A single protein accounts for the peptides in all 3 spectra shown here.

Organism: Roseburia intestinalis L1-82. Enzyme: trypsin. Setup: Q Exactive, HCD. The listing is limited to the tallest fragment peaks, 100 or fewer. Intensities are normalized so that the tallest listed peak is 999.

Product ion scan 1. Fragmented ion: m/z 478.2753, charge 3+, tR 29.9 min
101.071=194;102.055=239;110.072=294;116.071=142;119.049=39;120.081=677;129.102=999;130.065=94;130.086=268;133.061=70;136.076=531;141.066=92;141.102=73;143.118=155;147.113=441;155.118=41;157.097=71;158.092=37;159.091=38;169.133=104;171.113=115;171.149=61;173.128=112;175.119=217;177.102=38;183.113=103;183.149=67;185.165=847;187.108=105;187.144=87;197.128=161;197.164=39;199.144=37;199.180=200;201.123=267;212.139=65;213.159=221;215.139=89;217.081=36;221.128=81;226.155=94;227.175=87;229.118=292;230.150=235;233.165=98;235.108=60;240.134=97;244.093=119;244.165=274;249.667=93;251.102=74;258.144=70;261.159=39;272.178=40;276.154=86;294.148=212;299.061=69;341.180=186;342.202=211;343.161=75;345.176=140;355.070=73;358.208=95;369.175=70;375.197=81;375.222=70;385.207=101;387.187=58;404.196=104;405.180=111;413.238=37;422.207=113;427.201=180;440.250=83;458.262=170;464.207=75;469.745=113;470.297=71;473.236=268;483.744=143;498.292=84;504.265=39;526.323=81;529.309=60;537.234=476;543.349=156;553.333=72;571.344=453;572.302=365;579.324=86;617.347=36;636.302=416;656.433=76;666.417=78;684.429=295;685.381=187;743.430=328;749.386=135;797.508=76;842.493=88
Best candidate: TKDLLILVDQM[Oxidation]K (confidence 99%)
What each peak is:
- 101.071: imm. Q
- 129.102: y1-H2O
- 130.086: y1-NH3
- 147.113: y1
- 212.139: b2-H2O
- 230.150: b2
- 294.148: y2
- 342.202: internal-DLL
- 343.161: internal-VDQ
- 345.176: b3
- 358.208: y3-CH4SO
- 375.197: y6++
- 404.196: y3-H2O
- 405.180: y3-NH3
- 422.207: y3
- 440.250: b4-H2O
- 458.262: b4
- 470.297: internal-KDLL
- 473.236: y4-CH4SO
- 537.234: y4
- 543.349: a5
- 553.333: b5-H2O
- 571.344: b5
- 572.302: y5-CH4SO
- 636.302: y5
- 656.433: a6
- 666.417: b6-H2O
- 684.429: b6
- 749.386: y6
- 797.508: b7

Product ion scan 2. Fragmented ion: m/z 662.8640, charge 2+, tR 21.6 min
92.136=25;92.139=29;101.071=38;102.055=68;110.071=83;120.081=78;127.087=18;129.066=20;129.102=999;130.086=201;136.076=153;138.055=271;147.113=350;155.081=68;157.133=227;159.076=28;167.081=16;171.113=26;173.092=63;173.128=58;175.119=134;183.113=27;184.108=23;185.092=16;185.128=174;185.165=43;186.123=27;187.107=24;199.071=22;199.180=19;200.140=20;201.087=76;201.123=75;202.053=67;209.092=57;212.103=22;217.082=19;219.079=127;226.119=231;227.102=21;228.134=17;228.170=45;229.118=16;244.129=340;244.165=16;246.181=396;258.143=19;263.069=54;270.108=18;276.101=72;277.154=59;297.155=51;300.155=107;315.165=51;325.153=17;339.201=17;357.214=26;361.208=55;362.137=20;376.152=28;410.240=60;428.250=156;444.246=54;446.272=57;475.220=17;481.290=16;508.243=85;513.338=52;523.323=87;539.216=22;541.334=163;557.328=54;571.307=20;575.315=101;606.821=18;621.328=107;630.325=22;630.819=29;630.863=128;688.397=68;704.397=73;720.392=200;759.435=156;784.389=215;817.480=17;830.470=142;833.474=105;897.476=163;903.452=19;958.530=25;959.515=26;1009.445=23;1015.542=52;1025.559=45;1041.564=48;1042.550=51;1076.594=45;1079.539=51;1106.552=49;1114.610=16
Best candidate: LADKIYLM[Oxidation]DVK (confidence 99%)
What each peak is:
- 129.102: y1-H2O
- 130.086: y1-NH3
- 136.076: imm. Y
- 147.113: y1
- 157.133: a2
- 185.128: b2
- 228.170: y2-H2O
- 246.181: y2
- 300.155: b3
- 315.165: internal-ADK
- 357.214: internal-DKI
- 361.208: y3
- 362.137: internal-M[Oxidation]DV
- 376.152: internal-LM[Oxidation]D
- 410.240: b4-H2O
- 428.250: b4
- 444.246: y4-CH4SO
- 475.220: internal-LM[Oxidation]DV
- 508.243: y4
- 513.338: a5
- 523.323: b5-H2O
- 539.216: internal-YLM[Oxidation]D
- 541.334: b5
- 557.328: y5-CH4SO
- 621.328: y5
- 630.863: prec-CH4SO++
- 704.397: b6
- 720.392: y6-CH4SO
- 784.389: y6
- 817.480: b7
- 833.474: y7-CH4SO
- 897.476: y7
- 1015.542: b9-CH4SO
- 1076.594: y9-CH4SO
- 1079.539: b9
- 1114.610: b10-CH4SO

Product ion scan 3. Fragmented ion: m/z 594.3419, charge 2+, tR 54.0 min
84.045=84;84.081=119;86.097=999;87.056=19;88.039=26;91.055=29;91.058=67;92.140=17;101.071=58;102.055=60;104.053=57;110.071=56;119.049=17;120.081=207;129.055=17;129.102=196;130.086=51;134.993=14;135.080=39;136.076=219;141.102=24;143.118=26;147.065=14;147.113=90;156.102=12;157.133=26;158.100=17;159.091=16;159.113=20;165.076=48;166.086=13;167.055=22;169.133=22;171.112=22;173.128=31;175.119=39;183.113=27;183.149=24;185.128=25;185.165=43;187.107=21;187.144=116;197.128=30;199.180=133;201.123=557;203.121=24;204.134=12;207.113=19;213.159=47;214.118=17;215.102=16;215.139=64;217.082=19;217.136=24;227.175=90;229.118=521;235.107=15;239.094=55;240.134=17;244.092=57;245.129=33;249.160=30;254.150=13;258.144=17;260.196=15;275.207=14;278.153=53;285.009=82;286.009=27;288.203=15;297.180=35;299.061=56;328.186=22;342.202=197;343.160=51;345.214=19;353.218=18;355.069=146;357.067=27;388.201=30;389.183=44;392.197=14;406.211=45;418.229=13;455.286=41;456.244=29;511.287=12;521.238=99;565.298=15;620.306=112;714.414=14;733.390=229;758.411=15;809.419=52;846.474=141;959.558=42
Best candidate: DLLILVDQMK (confidence 99%)
What each peak is:
- 84.045: imm. Q-NH3
- 84.081: imm. K-NH3
- 86.097: imm. L/I
- 88.039: a1
- 101.071: imm. Q
- 104.053: imm. M
- 129.102: y1-H2O
- 130.086: y1-NH3
- 147.113: y1
- 185.165: internal-LV-CO
- 187.107: internal-VD-CO
- 199.180: internal-LL-CO
- 201.123: a2
- 213.159: internal-LV
- 215.102: internal-VD
- 227.175: internal-LL
- 229.118: b2
- 244.092: internal-DQ
- 278.153: y2
- 328.186: internal-LVD
- 342.202: b3
- 343.160: internal-VDQ
- 388.201: y3-H2O
- 389.183: y3-NH3
- 406.211: y3
- 455.286: b4
- 456.244: internal-LVDQ
- 521.238: y4
- 620.306: y5
- 733.390: y6
- 846.474: y7
- 959.558: y8

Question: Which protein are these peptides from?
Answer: Dihydroorotate dehydrogenase B (NAD(+)), electron transfer subunit (RIL182_01612, C7G818).

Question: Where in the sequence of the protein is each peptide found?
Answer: LADKIYLMDVK (10-20), TKDLLILVDQMK (142-153), DLLILVDQMK (144-153).

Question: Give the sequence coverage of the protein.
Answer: 23 of 292 residues (8%).